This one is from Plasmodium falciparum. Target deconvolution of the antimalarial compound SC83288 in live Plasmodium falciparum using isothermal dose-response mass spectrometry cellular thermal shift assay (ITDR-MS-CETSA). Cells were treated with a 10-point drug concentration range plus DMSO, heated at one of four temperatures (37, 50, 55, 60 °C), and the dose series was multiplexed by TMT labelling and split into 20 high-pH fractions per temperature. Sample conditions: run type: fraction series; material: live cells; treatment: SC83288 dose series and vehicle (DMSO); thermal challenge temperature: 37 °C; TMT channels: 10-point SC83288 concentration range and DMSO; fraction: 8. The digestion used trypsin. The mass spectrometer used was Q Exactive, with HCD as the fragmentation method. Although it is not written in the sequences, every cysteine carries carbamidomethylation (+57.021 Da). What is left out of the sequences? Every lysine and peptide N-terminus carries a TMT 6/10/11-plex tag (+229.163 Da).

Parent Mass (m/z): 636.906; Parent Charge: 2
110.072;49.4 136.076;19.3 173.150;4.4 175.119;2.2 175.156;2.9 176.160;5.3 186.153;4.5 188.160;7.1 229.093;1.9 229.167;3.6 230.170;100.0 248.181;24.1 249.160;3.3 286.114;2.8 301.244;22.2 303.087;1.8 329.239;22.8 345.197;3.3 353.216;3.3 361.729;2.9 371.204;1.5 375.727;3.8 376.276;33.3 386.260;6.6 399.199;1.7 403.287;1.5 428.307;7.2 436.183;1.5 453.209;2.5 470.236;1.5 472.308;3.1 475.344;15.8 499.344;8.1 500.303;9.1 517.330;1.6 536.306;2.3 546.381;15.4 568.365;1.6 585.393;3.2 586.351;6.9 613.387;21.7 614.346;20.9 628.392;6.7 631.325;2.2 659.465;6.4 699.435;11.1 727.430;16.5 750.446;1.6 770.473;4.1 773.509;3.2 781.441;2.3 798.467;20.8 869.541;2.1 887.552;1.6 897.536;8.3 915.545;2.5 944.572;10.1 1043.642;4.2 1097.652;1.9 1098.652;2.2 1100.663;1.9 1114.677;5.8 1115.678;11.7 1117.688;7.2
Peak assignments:
| m/z | ion |
|---|---|
| 376.276 | y(1) +K |
| 475.344 | y(2) +V |
| 546.381 | y(3) +A |
| 659.465 | y(4) +L |
| 773.509 | y(5) +N |
| 887.552 | y(6) +N |
| 944.572 | y(7) +G |
| 329.239 | b(1) +V |
| 386.260 | b(2) +G |
| 500.303 | b(3) +N |
| 614.346 | b(4) +N |
| 727.430 | b(5) +L |
| 798.467 | b(6) +A |
| 897.536 | b(7) +V |
| 781.441 | b(6)-NH3 |
| 301.244 | a(1) |
| 472.308 | a(3) |
| 586.351 | a(4) |
| 699.435 | a(5) |
| 770.473 | a(6) |
| 869.541 | a(7) |
| 628.392 | prec-NH3 2+ |
| 286.114 | internal GNN |
| 399.199 | internal GNNL |
| 230.170 | tag ion |
Hits: {"VGNNLAVK": 0.99}
Calculated mass: 1271.7967 Da; Cleavages seen: 7 of 7; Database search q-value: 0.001; Protein: Uncharacterized protein (PF3D7_1323600, Q8IE81); Observed mass: 1271.797 Da